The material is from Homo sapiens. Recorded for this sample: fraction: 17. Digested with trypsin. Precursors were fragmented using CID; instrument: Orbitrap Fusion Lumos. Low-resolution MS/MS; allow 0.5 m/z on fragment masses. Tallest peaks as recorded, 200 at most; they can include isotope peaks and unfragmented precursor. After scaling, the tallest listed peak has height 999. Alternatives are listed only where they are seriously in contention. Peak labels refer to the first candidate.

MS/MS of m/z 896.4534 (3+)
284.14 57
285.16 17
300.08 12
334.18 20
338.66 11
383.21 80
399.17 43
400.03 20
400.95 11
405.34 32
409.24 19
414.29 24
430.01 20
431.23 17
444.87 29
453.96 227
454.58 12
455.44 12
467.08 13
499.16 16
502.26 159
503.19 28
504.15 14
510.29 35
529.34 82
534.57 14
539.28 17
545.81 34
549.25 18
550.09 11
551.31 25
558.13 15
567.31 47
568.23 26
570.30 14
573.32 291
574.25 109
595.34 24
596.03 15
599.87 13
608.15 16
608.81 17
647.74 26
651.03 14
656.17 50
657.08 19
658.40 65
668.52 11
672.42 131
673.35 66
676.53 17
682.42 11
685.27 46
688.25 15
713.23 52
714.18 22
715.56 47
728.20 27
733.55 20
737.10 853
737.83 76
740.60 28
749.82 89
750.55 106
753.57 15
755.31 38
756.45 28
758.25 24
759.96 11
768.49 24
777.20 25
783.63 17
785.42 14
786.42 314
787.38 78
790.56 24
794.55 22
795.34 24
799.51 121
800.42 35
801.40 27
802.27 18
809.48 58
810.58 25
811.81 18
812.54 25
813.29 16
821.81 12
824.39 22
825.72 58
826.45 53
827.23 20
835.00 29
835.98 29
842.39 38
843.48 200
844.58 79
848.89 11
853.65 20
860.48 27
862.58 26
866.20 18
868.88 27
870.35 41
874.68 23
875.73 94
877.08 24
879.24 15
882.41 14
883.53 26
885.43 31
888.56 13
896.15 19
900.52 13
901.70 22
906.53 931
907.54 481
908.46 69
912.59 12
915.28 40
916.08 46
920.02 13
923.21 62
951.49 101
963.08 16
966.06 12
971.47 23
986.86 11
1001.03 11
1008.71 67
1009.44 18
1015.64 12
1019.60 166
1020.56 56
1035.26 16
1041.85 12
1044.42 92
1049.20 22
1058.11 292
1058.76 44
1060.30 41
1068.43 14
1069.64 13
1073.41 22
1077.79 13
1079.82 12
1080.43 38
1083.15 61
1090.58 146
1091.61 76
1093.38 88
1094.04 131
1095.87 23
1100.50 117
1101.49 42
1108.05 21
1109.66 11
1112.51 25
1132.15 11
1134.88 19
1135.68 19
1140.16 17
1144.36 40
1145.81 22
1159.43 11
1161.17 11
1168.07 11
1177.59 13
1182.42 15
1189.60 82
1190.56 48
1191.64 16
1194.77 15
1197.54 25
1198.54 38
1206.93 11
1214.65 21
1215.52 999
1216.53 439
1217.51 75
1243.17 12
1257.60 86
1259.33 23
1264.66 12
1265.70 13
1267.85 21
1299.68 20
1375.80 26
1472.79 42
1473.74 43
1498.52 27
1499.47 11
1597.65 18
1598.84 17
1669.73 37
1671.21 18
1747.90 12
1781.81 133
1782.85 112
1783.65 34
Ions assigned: 502.26 -> y4 | 573.32 -> y5 | 672.42 -> y6 | 809.48 -> y7 | 906.53 -> y8 | 453.96 -> y8(2+) | 1019.60 -> y9 | 1090.58 -> y10 | 1189.60 -> y11 | 1375.80 -> y13 | 1472.79 -> y14 | 737.10 -> y14(2+) | 794.55 -> y15(2+) | 951.49 -> y18(2+) | 414.29 -> b2 | 529.34 -> b3 | 658.40 -> b4 | 786.42 -> b6 | 843.48 -> b7 | 1100.50 -> b9 | 1215.52 -> b10 | 685.27 -> b12(2+) | 749.82 -> b13(2+) | 799.51 -> b14(2+) | 1781.81 -> b16 | 1058.11 -> b19(2+) | 1094.04 -> b20(2+) | 1257.60 -> b23(2+) | 1197.54 -> b10-H2O | 503.19 -> y4 M+1 | 574.25 -> y5 M+1 | 673.35 -> y6 M+1 | 787.38 -> b6 M+1 | 810.58 -> y7 M+1 | 844.58 -> b7 M+1 | 907.54 -> y8 M+1 | 1020.56 -> y9 M+1 | 1091.61 -> y10 M+1 | 1101.49 -> b9 M+1 | 1190.56 -> y11 M+1 | 1216.53 -> b10 M+1 | 1473.74 -> y14 M+1 | 1782.85 -> b16 M+1
Peptide call: (+229.16)-ALDEGAGPC(+57.02)DPGEVALPHVAPMVR, 99%
Molecular formula: C113[13C]4H188N31[15N]O36S2
Precursor mass error: -1.0 ppm
Matched intensity: 65%
Cleavages seen: 18 of 23
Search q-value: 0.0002
Species: Homo sapiens
Neutral mass: 2686.338 Da